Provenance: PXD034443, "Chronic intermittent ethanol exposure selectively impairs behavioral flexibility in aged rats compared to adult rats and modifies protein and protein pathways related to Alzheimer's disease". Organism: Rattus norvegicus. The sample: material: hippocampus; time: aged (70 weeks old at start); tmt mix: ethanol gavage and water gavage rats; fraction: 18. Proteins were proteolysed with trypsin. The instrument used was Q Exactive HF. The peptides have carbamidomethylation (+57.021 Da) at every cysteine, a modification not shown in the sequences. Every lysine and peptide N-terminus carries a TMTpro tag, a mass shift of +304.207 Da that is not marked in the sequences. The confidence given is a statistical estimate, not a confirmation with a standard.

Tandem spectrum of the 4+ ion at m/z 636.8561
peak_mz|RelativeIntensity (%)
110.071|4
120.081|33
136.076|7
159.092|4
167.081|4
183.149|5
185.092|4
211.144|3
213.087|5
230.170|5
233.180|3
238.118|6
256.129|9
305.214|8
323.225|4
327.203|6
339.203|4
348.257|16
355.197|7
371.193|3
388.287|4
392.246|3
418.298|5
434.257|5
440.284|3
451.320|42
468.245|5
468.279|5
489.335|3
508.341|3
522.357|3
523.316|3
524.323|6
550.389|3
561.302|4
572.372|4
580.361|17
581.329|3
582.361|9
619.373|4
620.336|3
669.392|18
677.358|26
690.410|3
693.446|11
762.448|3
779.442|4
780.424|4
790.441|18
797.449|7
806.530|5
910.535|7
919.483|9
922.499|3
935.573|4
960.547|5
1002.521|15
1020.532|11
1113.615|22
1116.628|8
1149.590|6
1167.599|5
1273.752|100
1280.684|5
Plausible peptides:
  EWGLETFLPSAVLQSMK - almost certain
Molecular formula: C105[13C]14H188N22[15N]4O32S
Calculated mass: 2543.3955 Da
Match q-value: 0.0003
Protein match: FERM and PDZ domain-containing protein 4 (Frmpd4, A0A8I6ALA6)
Location: 359-375
Residues the ladder does not order: P9-V12
Marked peaks: immonium F 120.081, immonium W 159.092, PS-H2O internal 167.081, LP-CO internal 183.149, PS internal 185.092, LP internal 211.144, PSA-H2O internal 238.118, PSA internal 256.129, tag ion 305.214, PSAV internal 355.197, b1 434.257, y1 451.320, PSAVL internal 468.279, y2 582.361, b2 620.336, y3 669.392, b3 677.358, a4 762.448, y4-H2O 779.442, y4-NH3 780.424, b4 790.441, y4 797.449, y5 910.535, b5 919.483, b6-H2O 1002.521, b6 1020.532, b7-H2O 1149.590, b7 1167.599, b8 1280.684